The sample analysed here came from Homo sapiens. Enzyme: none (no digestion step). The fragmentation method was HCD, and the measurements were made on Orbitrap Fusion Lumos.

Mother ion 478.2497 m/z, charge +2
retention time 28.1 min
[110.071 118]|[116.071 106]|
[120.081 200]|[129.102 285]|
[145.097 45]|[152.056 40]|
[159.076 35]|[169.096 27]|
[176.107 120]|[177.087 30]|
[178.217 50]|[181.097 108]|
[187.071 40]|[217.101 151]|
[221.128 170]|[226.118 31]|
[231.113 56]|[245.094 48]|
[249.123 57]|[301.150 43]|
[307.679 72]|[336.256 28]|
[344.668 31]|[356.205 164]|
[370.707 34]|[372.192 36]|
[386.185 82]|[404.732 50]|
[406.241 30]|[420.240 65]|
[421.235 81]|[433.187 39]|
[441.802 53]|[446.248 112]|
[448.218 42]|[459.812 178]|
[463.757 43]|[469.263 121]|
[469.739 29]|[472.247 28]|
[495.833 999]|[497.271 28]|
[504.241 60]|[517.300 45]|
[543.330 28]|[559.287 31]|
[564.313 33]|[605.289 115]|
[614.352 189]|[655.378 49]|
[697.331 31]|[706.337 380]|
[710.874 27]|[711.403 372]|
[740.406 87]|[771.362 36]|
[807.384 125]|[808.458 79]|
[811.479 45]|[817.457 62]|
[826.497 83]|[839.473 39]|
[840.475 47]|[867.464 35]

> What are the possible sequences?
M(+15.99)PPPPSSKV 99%

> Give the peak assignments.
{"b2-CH4SO+": 181.10, "a2+": 217.10, "b2+": 245.09, "y6++": 307.68, "y7++": 356.21, "y8++": 404.73, "y4+": 420.24, "p-CH4SO++": 446.25, "p-NH3++": 469.74, "int. PPSSK": 497.27, "y5+": 517.30, "b6-CH4SO+": 559.29, "y6+": 614.35, "y7+": 711.40, "y8+": 808.46}